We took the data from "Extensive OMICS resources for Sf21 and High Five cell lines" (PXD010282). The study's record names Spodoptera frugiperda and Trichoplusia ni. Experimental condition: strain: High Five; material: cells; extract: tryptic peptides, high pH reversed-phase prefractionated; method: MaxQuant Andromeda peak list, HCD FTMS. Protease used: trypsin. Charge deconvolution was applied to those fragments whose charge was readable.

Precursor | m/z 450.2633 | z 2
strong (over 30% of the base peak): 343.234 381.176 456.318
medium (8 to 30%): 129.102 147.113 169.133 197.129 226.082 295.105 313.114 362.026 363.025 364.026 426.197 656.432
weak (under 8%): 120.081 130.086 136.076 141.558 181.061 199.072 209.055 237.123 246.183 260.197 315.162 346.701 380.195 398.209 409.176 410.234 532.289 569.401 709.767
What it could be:
1. ENSLLPVK - 0.99
Molecular formula: C40H70N10O13 | Mass error: -0.4 ppm | Backbone bonds with an ion: 6 of 7 | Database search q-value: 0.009 | Taxon: Trichoplusia ni | Neutral mass: 898.512 Da | Order not shown by the fragments: E1-N2
Identified fragments: y1-H2O 129.102, y1-NH3 130.086, y1 147.113, internal-PV-CO 169.133, internal-PV 197.129, b2-H2O 226.082, y2 246.183, b3-H2O 313.114, y3 343.234, b4-H2O 426.197, y4 456.318, y5 569.401, y6 656.432